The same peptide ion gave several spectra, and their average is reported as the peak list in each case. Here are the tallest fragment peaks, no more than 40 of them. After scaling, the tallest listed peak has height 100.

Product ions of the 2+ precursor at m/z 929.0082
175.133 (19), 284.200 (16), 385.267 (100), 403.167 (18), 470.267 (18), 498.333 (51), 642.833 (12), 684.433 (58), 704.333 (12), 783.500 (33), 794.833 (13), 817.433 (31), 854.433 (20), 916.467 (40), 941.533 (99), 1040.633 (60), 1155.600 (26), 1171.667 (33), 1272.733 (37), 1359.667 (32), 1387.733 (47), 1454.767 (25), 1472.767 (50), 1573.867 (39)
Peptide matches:
1. GLIWDTMVGTVWIPLR 0.99
Mods: none | Molecular formula: C88H137N21O21S | Backbone bonds with an ion: 10 of 15 | From protein: Protein unc-13 homolog A (Unc13a, Q62768) | Stretches of unproven order: G1-I3, G9-T10, P14-R16
Annotation: b3 at 284.20, y3 at 385.27, WDT internal at 403.17, b4 at 470.27, y4 at 498.33, y5 at 684.43, y6 at 783.50, b8 at 916.47, y8 at 941.53, y9 at 1040.63, b11-H2O at 1155.60, y10 at 1171.67, y11 at 1272.73, b12 at 1359.67, y12 at 1387.73, b13-H2O at 1454.77, b13 at 1472.77, y13 at 1573.87

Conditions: Biological source: Rattus norvegicus. The method of fragmentation was CID.